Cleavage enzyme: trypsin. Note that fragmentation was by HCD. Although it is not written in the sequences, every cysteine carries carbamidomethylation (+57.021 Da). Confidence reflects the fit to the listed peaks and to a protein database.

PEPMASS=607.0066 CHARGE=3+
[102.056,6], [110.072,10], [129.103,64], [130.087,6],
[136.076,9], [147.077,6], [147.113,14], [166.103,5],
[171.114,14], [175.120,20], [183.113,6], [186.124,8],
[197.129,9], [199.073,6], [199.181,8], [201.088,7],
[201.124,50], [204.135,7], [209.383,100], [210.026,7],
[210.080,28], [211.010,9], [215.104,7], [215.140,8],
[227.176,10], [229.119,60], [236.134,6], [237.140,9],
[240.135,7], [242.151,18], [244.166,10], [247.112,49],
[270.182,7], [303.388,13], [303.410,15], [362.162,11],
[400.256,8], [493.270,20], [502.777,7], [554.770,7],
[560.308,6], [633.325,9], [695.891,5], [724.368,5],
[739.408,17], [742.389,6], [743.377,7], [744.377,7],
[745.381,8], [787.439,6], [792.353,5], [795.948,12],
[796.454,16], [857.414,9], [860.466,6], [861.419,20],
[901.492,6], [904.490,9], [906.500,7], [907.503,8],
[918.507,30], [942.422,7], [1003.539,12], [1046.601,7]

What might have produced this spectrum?
1. VEISSEKKPVKEFNGK (secure, 99%)

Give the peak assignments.
imm. E at 102.056, y1-H2O at 129.103, y1-NH3 at 130.087, y1 at 147.113, y2-H2O at 186.124, a2 at 201.124, y2 at 204.135, b2 at 229.119, y13+++ at 493.270, y12++ at 695.891, y13++ at 739.408, y14-NH3++ at 787.439, y14++ at 795.948, y14++ iso1 at 796.454, y15++ at 860.466, y8 at 918.507, y9 at 1046.601